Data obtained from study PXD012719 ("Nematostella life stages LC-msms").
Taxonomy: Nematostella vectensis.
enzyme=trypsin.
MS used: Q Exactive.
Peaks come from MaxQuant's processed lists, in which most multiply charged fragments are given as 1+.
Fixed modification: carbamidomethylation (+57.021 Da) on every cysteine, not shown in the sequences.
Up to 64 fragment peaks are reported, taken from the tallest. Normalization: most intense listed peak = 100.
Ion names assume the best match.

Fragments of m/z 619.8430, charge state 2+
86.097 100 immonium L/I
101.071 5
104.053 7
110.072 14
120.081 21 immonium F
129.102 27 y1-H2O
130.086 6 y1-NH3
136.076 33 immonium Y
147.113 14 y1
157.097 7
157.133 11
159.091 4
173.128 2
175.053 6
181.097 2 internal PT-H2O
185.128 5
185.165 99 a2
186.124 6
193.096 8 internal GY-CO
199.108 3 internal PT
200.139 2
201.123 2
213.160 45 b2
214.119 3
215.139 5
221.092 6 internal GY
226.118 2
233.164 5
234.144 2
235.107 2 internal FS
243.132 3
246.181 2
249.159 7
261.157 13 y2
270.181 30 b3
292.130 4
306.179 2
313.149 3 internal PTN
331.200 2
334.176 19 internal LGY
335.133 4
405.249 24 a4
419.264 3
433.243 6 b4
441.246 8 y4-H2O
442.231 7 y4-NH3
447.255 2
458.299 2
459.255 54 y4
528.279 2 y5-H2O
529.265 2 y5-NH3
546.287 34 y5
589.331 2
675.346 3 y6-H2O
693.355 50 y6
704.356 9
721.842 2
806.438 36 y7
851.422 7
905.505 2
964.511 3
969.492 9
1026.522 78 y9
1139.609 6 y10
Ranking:
1) VLGYIFSPTNK (very strong, 99%)
Precursor mass error: +0.6 ppm; Explained intensity: 83%; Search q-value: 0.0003; Organism: Nematostella vectensis; Stretches of unproven order: P8-T9